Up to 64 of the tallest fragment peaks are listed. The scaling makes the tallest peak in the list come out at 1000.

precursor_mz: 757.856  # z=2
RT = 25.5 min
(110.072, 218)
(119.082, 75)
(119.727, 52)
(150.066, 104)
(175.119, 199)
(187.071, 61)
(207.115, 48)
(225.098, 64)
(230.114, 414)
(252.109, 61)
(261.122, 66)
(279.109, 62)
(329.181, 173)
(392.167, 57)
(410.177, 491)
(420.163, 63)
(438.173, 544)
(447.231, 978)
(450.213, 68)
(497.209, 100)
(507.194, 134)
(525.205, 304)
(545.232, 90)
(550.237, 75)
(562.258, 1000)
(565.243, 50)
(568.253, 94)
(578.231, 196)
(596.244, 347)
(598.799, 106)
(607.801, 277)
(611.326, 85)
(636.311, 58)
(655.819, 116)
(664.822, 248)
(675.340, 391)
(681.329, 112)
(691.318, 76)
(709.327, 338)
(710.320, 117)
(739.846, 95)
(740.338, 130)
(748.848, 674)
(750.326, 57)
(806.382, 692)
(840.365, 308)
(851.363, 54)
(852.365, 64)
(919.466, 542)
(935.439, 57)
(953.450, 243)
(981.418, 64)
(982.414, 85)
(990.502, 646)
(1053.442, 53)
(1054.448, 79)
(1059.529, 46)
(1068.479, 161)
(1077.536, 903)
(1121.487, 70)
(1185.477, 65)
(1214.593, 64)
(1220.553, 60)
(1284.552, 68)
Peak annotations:
m/z 110.072: imm. H
m/z 175.119: y_1
m/z 187.071: b_2
m/z 225.098: int HS
m/z 252.109: int GGH
m/z 410.177: a_5
m/z 420.163: b_5-H2O
m/z 438.173: b_5
m/z 447.231: y_4
m/z 497.209: a_6
m/z 507.194: b_6-H2O
m/z 525.205: b_6
m/z 545.232: y_5-NH3
m/z 562.258: y_5
m/z 578.231: b_7-H2O
m/z 596.244: b_7
m/z 598.799: y_11-H2O^2+
m/z 607.801: y_11^2+
m/z 636.311: y_12^2+
m/z 655.819: y_13-H2O^2+
m/z 664.822: y_13^2+
m/z 675.340: y_6
m/z 681.329: a_8
m/z 691.318: b_8-H2O
m/z 709.327: b_8
m/z 748.848: p-H2O^2+
m/z 806.382: y_7
m/z 840.365: b_9
m/z 919.466: y_8
m/z 935.439: b_10-H2O
m/z 953.450: b_10
m/z 990.502: y_9
m/z 1059.529: y_10-H2O
m/z 1068.479: b_11
m/z 1077.536: y_10
m/z 1214.593: y_11
Candidate: GEGGHSALMIN[+0.9840]GSQR (prob. 0.99)
Mods: deamidation on N11
Calculated mass: 1513.6943 Da
Explained intensity: 81%
Cleavages seen: 11 of 14
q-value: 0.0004
Species: Paracoccus denitrificans

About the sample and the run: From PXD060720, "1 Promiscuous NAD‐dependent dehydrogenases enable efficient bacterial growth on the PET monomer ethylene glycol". The sample material stems from Paracoccus denitrificans SD1. Recorded for this sample: material: cells. Digestion: trypsin. Setup: Orbitrap Exploris 480, HCD.